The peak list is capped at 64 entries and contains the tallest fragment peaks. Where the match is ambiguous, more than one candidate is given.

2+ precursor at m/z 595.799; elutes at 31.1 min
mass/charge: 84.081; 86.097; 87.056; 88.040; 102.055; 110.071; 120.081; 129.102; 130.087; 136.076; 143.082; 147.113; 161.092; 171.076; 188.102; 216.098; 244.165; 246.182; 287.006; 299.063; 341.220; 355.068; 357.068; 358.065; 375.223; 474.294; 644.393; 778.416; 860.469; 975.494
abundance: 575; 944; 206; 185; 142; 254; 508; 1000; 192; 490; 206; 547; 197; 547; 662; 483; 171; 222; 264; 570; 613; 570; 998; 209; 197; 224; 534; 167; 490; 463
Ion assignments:
- 147.113: y1 +K
- 246.182: y2 +V
- 375.223: y3 +E
- 474.294: y4 +V
- 644.393: y6 +GI
- 860.469: y8 +SE
- 975.494: y9 +D
- 216.098: b2 +NT
- 129.102: y1-H2O
- 130.087: y1-NH3
- 87.056: a1
- 188.102: a2
- 84.081: Imm-K-NH3
- 86.097: Imm-L/I
- 88.040: Imm-D
- 102.055: Imm-E
Ranked matches: {"NTDSEGIVEVK": "99%"}
Chemical formula: C49H83N13O21 | Monoisotopic mass: 1189.5826 Da | Share of listed intensity explained: 55% | Bonds covered: 7 of 10 | Protein match: Complement factor I (CFI, P05156) | Neutral mass: 1189.583 Da | Termini: one end was not made by the enzyme | Order taken from the database: N1-T2, S4-E5, G6-I7

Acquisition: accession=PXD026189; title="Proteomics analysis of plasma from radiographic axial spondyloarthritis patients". organism=Homo sapiens. Experimental condition: material: depleted plasma; time: baseline; treatment: none (pre-treatment); clinical group: axial spondyloarthritis, non-responder. Protease: trypsin. Data acquired on Q Exactive HF.